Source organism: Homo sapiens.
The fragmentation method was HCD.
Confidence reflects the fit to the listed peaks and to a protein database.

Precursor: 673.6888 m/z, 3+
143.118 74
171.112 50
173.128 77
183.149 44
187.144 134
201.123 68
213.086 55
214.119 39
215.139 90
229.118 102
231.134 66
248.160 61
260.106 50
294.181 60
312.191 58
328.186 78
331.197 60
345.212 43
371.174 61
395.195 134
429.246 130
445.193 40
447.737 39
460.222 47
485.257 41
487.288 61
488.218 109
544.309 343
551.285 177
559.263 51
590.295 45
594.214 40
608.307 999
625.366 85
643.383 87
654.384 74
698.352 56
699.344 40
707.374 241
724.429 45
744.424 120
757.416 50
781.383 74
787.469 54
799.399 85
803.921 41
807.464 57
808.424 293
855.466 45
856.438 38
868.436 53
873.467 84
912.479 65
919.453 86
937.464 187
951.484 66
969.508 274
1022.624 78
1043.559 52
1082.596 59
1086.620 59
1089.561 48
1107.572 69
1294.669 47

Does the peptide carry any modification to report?
Yes, the peptide is modified: carbamidomethylation on C4 and oxidation on M17.

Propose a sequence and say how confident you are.
LDVC(cam)PLTLGIETVGGVM(ox)TK (confidence 0.99)

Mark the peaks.
- y2, 248.160
- y3, 395.195
- y5, 551.285
- y6, 608.307
- y7, 707.374
- y8, 808.424
- y9, 937.464
- y11, 1107.572
- b2, 229.118
- b3, 328.186
- b4, 488.218
- b6, 698.352
- b7, 799.399
- b8, 912.479
- b9, 969.508
- b10, 1082.596
- y2-NH3, 231.134
- y3-CH4SO, 331.197
- y5-CH4SO, 487.288
- y6-CH4SO, 544.309
- y6-H2O, 590.295
- y8-CH4SO, 744.424
- y9-CH4SO, 873.467
- y9-H2O, 919.453
- y11-H2O, 1089.561
- y15-H2O(2+), 757.416
- b7-H2O, 781.383
- b12-H2O, 1294.669
- a2, 201.123
- a4, 460.222
- internal-LG-CO, 143.118
- internal-LG, 171.112
- internal-LT-CO, 187.144
- internal-VGG, 214.119
- internal-LT, 215.139
- internal-VC(cam), 260.106
- internal-PLT-H2O, 294.181
- internal-PLT, 312.191
- internal-C(cam)PL, 371.174

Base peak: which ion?
m/z 608.307 represents y6, namely the last 6 residues (GGVMTK), charge 1+.

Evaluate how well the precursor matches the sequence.
The deviation from the calculated m/z of 673.6882 is +0.9 ppm.

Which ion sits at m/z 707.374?
What appears at m/z 707.374 is y7, namely the last 7 residues (VGGVMTK), charge 1+.

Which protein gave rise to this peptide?
Endoplasmic reticulum chaperone BiP (HSPA5, P11021), residues 417 to 435.